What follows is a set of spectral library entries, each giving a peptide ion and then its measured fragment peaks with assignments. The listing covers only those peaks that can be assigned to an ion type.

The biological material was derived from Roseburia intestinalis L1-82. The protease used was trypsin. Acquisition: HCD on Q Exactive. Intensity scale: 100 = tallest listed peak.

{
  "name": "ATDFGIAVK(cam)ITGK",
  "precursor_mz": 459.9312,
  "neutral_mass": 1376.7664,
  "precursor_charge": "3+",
  "MZ": [120.081, 129.102, 130.086, 143.118, 145.097, 147.113, 155.081, 171.112, 173.092, 185.128, 186.123, 189.087, 199.071, 204.134, 205.097, 217.082, 235.107, 242.149, 263.102, 270.108, 288.119, 305.181, 318.181, 320.123, 351.728, 356.228, 387.246, 418.266, 421.171, 433.208, 443.789, 469.312, 472.301, 545.834, 603.382, 702.450, 773.486, 886.569, 943.593],
  "abundance": [100, 52, 12, 43, 87, 23, 28, 19, 46, 5, 36, 12, 9, 21, 9, 18, 84, 11, 34, 18, 8, 23, 6, 55, 5, 5, 20, 19, 5, 6, 10, 13, 20, 16, 32, 24, 79, 10, 24],
  "annotation": ["immonium F", "y1-H2O", "y1-NH3", "GI-CO internal", "a2", "y1", "b2-H2O", "GI internal", "b2", "IA internal", "y2-H2O", "TD-CO internal", "TD-H2O internal", "y2", "FG internal", "TD internal", "DF-CO internal", "GIA internal", "DF internal", "b3-H2O", "b3", "y3", "FGI internal", "DFG internal", "y6++", "AVK(cam) internal", "y7++", "y4", "TDFG internal", "DFGI internal", "y8++", "IAVK(cam) internal", "y9++", "y10++", "y5", "y6", "y7", "y8", "y9"]
}
P(correct): 90%

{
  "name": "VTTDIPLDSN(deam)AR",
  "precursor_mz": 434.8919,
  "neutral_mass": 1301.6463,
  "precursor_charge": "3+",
  "MZ": [112.087, 158.092, 173.128, 175.119, 183.113, 183.149, 185.092, 189.087, 201.123, 203.103, 211.144, 217.082, 229.118, 229.130, 246.156, 284.160, 300.119, 318.129, 326.171, 344.156, 361.183, 387.193, 399.187, 413.202, 417.197, 431.214, 448.215, 502.287, 512.272, 530.284, 545.230, 563.242, 676.327, 773.378],
  "abundance": [2, 5, 17, 17, 2, 15, 2, 2, 23, 2, 6, 6, 4, 4, 100, 4, 10, 18, 10, 3, 10, 6, 5, 4, 17, 7, 20, 6, 5, 8, 4, 30, 9, 9],
  "annotation": ["immonium R-NH3", "y1-NH3", "a2", "y1", "b2-H2O", "IP-CO internal", "TT-H2O internal", "TD-CO internal", "b2", "TT internal", "IP internal", "TD internal", "DI internal", "y2-NH3", "y2", "b3-H2O", "TTD-H2O internal", "TTD internal", "DIP internal", "y3-NH3", "y3", "y7++", "b4-H2O", "PLDS internal", "b4", "TTDI internal", "y4", "a5", "b5-H2O", "b5", "y5-H2O", "y5", "y6", "y7"]
}
P(correct): 99%

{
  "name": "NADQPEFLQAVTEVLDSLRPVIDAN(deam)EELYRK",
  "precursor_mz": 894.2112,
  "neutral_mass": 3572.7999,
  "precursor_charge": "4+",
  "MZ": [249.123, 261.159, 277.118, 283.103, 284.087, 301.114, 313.186, 315.130, 330.166, 374.170, 389.217, 411.162, 412.146, 415.180, 429.172, 460.256, 487.255, 615.315, 686.349, 708.403, 837.445, 902.483, 902.986, 959.998, 1016.543, 1023.509, 1049.219, 1066.076, 1130.598, 1181.121, 1230.654, 1266.171, 1321.691, 1330.200, 1386.742, 1447.744, 1460.281, 1524.799],
  "abundance": [36, 20, 70, 18, 27, 51, 13, 13, 13, 100, 15, 14, 11, 13, 54, 13, 26, 27, 31, 12, 33, 28, 36, 30, 40, 37, 32, 31, 26, 97, 56, 71, 20, 51, 28, 14, 19, 12],
  "annotation": ["EF-CO internal", "FL internal", "EF internal", "b3-H2O", "b3-NH3", "b3", "LQA internal", "ADQ internal", "VTE internal", "PEF internal", "FLQ internal", "b4-H2O", "b4-NH3", "IDAN(deam) internal", "b4", "FLQA internal", "PEFL internal", "PEFLQ internal", "PEFLQA internal", "y5", "y6", "y15++", "y15++ isotope", "y16++", "y17++", "y8", "y27+++", "y18++", "y19++", "y20++", "y21++", "y22++", "y23-NH3++", "y23++", "y24++", "y12", "y25++", "y26++"]
}
P(correct): 95%

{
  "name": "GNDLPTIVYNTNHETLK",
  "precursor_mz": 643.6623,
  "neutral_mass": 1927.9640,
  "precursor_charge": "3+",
  "MZ": [136.076, 147.113, 155.045, 171.113, 172.072, 181.097, 187.144, 197.128, 199.108, 201.123, 215.139, 229.118, 230.077, 260.197, 269.088, 270.072, 287.098, 294.181, 312.191, 361.243, 411.259, 490.287, 609.809, 627.345, 666.354, 716.871, 765.399, 842.429, 956.482, 1119.543, 1218.612, 1331.703],
  "abundance": [27, 22, 18, 20, 45, 35, 17, 9, 34, 14, 16, 4, 5, 4, 15, 33, 100, 33, 37, 9, 12, 4, 4, 5, 5, 8, 16, 8, 16, 42, 23, 4],
  "annotation": ["immonium Y", "y1", "b2-NH3", "PT-CO internal", "b2", "PT-H2O internal", "TI-CO internal", "TI-H2O internal", "PT internal", "DL-CO internal", "TI internal", "DL internal", "ND internal", "y2", "b3-H2O", "b3-NH3", "b3", "LPT-H2O internal", "LPT internal", "y3", "PTIV internal", "y4", "y10++", "y5", "y11++", "y12++", "y13++", "y7", "y8", "y9", "y10", "y11"]
}
P(correct): 99%

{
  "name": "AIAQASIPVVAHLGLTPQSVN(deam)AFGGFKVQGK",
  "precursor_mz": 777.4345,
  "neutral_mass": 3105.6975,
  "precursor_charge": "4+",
  "MZ": [256.165, 271.140, 285.155, 295.139, 296.197, 313.150, 315.166, 332.192, 358.173, 367.234, 384.224, 412.219, 431.260, 455.261, 504.293, 527.247, 617.378, 763.448, 782.909, 818.115, 818.445, 820.468, 967.536, 975.026, 1038.576, 1043.561, 1153.602, 1226.671, 1252.674, 1339.698, 1564.814, 1835.968],
  "abundance": [60, 66, 36, 40, 40, 36, 22, 37, 21, 36, 37, 20, 43, 25, 62, 36, 57, 25, 67, 36, 60, 100, 72, 20, 63, 25, 84, 85, 21, 31, 43, 20],
  "annotation": ["b3", "AQA internal", "VQG internal", "PQS-H2O internal", "PVV internal", "PQS internal", "y3-NH3", "y3", "AQAS internal", "PVVA internal", "b4", "PQSV internal", "y4", "b5", "PVVAH internal", "PQSVN(deam) internal", "PVVAHL internal", "y7", "y15++", "y24+++", "y24+++ isotope", "y8", "y9", "y19++", "y10", "y20++", "y11", "y24++", "y12", "y13", "y15", "y18"]
}
P(correct): 99%